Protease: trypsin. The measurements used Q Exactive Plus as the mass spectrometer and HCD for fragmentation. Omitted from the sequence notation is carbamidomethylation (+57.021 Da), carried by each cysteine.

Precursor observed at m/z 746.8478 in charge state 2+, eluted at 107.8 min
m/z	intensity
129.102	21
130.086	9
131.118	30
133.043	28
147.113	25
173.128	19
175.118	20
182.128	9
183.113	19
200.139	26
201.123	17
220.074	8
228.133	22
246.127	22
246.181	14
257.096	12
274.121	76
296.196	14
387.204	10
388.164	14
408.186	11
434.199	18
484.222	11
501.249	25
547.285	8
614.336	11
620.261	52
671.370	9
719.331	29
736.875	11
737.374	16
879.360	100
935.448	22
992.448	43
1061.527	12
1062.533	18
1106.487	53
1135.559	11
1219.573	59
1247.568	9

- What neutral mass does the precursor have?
  Evaluating 2 × (m/z − 1.00728) gives 1491.681 Da.

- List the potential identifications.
  LCLNICVGESGDR (confidence 99%)

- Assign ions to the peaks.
  immonium C(cam) at 133.043, y1 at 175.118, int LN-CO at 200.139, int LN at 228.133, a2 at 246.127, b2 at 274.121, b3 at 387.204, int CLN at 388.164, y4 at 434.199, b4-NH3 at 484.222, b4 at 501.249, b5 at 614.336, y6 at 620.261, y7 at 719.331, y8 at 879.360, y9 at 992.448, y10 at 1106.487, y11 at 1219.573

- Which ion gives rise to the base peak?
  The peak at m/z 879.360 is y8: the last 8 residues (CVGESGDR), charge 1+.

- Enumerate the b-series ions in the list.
  b2, b3, b4 and b5.